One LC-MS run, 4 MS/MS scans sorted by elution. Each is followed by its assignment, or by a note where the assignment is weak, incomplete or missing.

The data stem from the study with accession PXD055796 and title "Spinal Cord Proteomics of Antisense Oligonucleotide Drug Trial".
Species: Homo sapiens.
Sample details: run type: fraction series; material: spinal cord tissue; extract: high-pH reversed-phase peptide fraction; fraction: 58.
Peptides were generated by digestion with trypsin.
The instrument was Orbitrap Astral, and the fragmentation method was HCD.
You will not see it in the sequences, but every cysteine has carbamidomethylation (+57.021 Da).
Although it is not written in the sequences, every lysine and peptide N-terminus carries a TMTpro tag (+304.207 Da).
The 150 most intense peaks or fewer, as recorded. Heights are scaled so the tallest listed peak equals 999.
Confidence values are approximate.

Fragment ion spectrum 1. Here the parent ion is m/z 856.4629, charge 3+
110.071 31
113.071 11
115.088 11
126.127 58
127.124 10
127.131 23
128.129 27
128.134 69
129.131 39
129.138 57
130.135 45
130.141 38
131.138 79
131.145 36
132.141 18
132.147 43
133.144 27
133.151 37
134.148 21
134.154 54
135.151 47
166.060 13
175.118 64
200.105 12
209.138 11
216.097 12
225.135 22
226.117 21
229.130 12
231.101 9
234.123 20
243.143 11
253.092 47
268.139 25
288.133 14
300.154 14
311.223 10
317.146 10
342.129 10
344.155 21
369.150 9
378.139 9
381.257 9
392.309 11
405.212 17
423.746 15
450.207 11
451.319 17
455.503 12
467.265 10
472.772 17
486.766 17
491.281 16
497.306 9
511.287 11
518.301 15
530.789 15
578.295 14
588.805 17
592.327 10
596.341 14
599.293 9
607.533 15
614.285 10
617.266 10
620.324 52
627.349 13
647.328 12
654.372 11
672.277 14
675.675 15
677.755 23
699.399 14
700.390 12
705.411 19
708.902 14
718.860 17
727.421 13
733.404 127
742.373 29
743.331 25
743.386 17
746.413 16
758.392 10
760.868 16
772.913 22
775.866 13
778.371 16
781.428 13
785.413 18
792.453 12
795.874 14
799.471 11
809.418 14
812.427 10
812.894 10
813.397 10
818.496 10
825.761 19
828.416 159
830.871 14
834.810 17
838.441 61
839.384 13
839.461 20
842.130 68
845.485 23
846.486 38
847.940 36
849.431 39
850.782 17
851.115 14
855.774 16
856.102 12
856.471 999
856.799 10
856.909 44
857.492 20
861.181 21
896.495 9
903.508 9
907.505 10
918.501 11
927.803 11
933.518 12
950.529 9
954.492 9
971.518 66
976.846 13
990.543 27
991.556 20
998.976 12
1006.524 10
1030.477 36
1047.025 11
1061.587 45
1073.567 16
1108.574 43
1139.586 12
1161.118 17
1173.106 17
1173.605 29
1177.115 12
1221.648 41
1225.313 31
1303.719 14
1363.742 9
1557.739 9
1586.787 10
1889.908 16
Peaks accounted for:
175.118 → y1+
405.212 → y3+
518.301 → y4+
971.518 → y8+
1108.574 → y9+
1221.648 → y10+
491.281 → b2+
620.324 → b3+
733.404 → b4+
846.486 → b5+
933.518 → b6+
990.543 → b7+
1061.587 → b8+
839.461 → y7-NH3+
954.492 → y8-NH3+
809.418 → y14-NH3++
1173.605 → b9-NH3+
847.940 → b13-NH3++
1073.567 → b17-NH3++
592.327 → a3+
705.411 → a4+
818.496 → a5+
850.782 → precursor-NH3+++
216.097 → int(SGA)
110.071 → imm H
126.127 → reporter
127.124 → reporter
127.131 → reporter
128.129 → reporter
128.134 → reporter
129.131 → reporter
129.138 → reporter
130.135 → reporter
130.141 → reporter
131.138 → reporter
131.145 → reporter
132.141 → reporter
132.147 → reporter
133.144 → reporter
133.151 → reporter
134.148 → reporter
134.154 → reporter
135.151 → reporter
851.115 → precursor-NH3+++ isotope
Candidates:
1. GEEILSGAQ(+0.98)RIHDPQLLTER (85%)

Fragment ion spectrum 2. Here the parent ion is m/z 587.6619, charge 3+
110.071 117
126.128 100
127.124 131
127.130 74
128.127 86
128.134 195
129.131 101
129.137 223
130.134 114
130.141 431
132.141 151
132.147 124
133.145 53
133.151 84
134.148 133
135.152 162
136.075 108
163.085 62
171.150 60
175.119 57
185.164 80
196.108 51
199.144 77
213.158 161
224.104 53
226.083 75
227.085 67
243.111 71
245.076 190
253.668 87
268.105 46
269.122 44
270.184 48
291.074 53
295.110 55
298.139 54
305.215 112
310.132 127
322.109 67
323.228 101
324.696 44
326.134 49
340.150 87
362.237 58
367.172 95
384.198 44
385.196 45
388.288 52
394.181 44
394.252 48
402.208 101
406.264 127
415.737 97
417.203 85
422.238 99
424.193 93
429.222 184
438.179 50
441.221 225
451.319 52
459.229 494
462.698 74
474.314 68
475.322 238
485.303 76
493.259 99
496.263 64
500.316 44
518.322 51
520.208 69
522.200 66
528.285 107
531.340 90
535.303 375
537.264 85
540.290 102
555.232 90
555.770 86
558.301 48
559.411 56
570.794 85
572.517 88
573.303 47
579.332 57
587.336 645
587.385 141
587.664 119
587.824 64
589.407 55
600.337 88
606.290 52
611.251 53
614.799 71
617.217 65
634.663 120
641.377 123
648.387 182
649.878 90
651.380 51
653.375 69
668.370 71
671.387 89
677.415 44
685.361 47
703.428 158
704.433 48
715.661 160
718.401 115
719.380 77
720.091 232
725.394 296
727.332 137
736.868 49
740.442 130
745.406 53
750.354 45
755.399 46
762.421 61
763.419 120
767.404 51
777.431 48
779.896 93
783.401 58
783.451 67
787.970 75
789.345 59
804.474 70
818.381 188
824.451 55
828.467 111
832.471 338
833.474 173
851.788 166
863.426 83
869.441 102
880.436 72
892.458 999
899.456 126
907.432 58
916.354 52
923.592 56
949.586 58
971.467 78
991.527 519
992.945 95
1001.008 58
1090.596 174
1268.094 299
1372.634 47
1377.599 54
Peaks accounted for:
175.119 → y1+
402.208 → y4+
459.229 → y5+
558.301 → y6+
671.387 → y7+
406.264 → b1+
535.303 → b2+
648.387 → b3+
763.419 → b4+
892.458 → b5+
991.527 → b6+
1090.596 → b7+
384.198 → y4-H2O+
441.221 → y5-H2O+
540.290 → y6-H2O+
653.375 → y7-H2O+
745.406 → b4-H2O+
587.664 → precursor+++
305.215 → cleaved tag
126.128 → reporter
127.124 → reporter
127.130 → reporter
128.127 → reporter
128.134 → reporter
129.131 → reporter
129.137 → reporter
130.134 → reporter
130.141 → reporter
132.141 → reporter
132.147 → reporter
133.145 → reporter
133.151 → reporter
134.148 → reporter
135.152 → reporter
Candidates:
1. TEIDEVVLVGGST(-18.01)R (50%)
2. TEIDEVVLVGGS(-18.01)TR (40%)
These differ only in where the modification sits.

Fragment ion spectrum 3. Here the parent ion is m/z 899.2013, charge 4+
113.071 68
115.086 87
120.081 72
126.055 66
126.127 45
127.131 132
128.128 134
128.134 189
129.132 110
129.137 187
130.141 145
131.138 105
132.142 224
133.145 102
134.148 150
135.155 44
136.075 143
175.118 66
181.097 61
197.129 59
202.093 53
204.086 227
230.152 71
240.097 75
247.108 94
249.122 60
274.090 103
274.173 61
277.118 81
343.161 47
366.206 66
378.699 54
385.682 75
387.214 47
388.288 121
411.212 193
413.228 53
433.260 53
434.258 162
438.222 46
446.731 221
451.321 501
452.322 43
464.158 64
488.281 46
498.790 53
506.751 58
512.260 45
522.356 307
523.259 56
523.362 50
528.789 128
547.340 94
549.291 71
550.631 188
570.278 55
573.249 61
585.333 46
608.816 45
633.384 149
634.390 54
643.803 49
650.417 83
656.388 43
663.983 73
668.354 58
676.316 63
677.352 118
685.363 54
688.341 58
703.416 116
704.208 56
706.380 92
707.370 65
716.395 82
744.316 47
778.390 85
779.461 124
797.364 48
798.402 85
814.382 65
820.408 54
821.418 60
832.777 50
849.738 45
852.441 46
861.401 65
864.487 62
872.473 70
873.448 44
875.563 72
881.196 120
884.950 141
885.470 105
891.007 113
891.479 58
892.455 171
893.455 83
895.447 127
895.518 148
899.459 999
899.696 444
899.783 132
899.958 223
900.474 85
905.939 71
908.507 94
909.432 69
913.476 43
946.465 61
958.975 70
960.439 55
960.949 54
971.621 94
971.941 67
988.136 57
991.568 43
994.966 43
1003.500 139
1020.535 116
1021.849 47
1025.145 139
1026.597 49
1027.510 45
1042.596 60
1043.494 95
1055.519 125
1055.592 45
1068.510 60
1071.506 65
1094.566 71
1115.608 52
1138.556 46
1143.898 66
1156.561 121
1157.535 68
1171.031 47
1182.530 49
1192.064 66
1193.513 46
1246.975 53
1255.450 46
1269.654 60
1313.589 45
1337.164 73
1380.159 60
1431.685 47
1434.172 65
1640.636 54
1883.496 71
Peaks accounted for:
451.321 → y1+
522.356 → y2+
650.417 → y3+
779.461 → y4+
908.507 → y5+
1269.654 → y18++
434.258 → b1+
547.340 → b2+
707.370 → b3+
821.418 → b4+
892.455 → b5+
1055.519 → b6+
1156.561 → b7+
633.384 → y3-NH3+
891.479 → y5-NH3+
1138.556 → b7-H2O+
413.228 → int(QRQ)
120.081 → imm F
136.075 → imm Y
126.127 → reporter
127.131 → reporter
128.128 → reporter
128.134 → reporter
129.132 → reporter
129.137 → reporter
130.141 → reporter
131.138 → reporter
132.142 → reporter
133.145 → reporter
134.148 → reporter
135.155 → reporter
452.322 → y1+ isotope
523.362 → y2+ isotope
634.390 → y3-NH3+ isotope
893.455 → b5+ isotope
Candidates:
1. EICNAYTELN(+0.98)DPMRQRQLFEEQAK isolated at M+1 (40%)
2. EICNAYTELNDPMRQRQ(+0.98)LFEEQAK isolated at M+1 (25%)
3. EICNAYTELNDPMRQ(+0.98)RQLFEEQAK isolated at M+1 (20%)
4. EICNAYTELNDPMRQRQLFEEQAK isolated at M+2 (5%)
The 1 Da shift has two readings: isotope or deamidation.

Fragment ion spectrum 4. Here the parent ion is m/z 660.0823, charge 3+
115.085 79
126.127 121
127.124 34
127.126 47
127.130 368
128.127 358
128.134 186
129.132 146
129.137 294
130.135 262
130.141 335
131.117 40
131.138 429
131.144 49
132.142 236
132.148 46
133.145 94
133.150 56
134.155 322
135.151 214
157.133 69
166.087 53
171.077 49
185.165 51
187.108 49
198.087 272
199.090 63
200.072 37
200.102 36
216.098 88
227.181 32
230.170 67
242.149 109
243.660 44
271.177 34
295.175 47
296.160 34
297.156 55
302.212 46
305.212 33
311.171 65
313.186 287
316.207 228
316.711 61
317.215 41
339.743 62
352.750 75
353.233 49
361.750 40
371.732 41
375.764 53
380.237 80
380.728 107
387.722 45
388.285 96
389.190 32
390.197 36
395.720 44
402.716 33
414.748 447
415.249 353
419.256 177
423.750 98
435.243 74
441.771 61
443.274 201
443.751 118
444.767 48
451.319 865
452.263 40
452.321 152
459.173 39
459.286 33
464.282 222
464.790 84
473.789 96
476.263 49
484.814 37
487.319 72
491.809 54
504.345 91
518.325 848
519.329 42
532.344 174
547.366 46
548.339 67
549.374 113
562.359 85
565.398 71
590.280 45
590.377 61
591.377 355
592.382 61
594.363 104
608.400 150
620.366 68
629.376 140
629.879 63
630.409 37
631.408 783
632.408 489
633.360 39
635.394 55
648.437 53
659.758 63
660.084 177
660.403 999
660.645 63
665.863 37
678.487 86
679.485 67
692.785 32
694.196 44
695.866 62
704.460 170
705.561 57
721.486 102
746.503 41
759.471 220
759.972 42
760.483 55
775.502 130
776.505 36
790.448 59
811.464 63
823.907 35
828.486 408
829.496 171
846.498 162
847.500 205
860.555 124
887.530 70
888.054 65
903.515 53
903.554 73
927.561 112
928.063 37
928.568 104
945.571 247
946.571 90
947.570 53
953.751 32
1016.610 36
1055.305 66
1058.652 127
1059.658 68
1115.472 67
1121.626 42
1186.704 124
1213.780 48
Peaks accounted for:
451.319 → y1+
419.256 → b1+
518.325 → b2+
631.408 → b3+
759.471 → b4+
846.498 → b5+
945.571 → b6+
1058.652 → b7+
903.554 → y5-NH3+
828.486 → b5-H2O+
927.561 → b6-H2O+
660.084 → precursor+++
305.212 → cleaved tag
126.127 → reporter
127.124 → reporter
127.126 → reporter
127.130 → reporter
128.127 → reporter
128.134 → reporter
129.132 → reporter
129.137 → reporter
130.135 → reporter
130.141 → reporter
131.138 → reporter
131.144 → reporter
132.142 → reporter
132.148 → reporter
133.145 → reporter
133.150 → reporter
134.155 → reporter
135.151 → reporter
452.321 → y1+ isotope
519.329 → b2+ isotope
632.408 → b3+ isotope
829.496 → b5-H2O+ isotope
928.568 → b6-H2O+ isotope
946.571 → b6+ isotope
947.570 → b6+ 2nd isotope
1059.658 → b7+ isotope
Candidates:
1. NVIQSVLQ(+0.98)AIRK (75%)
2. NVIQSVLQAIRK isolated at M+1 (15%)
The 1 Da shift has two readings: isotope or deamidation.